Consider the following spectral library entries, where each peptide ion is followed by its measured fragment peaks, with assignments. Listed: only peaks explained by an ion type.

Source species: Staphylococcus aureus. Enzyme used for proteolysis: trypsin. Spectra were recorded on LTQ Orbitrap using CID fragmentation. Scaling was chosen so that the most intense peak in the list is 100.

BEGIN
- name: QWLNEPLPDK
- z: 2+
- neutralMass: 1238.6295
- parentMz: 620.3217
                m/z  Relative intensity                 Ion
            359.193                  12                  y3
            411.203                   2              b3-NH3
            463.253                   2                y8++
            525.246                   2              b4-NH3
            569.329                  13                  y5
            611.317                 100          prec-H2O++
            654.288                  11              b5-NH3
            680.360                   1              y6-H2O
            698.371                   4                  y6
            812.414                   8                  y7
            864.426                   4              b7-NH3
            881.448                   2                  b7
            925.497                   5                  y8
END
Probability correct: 99%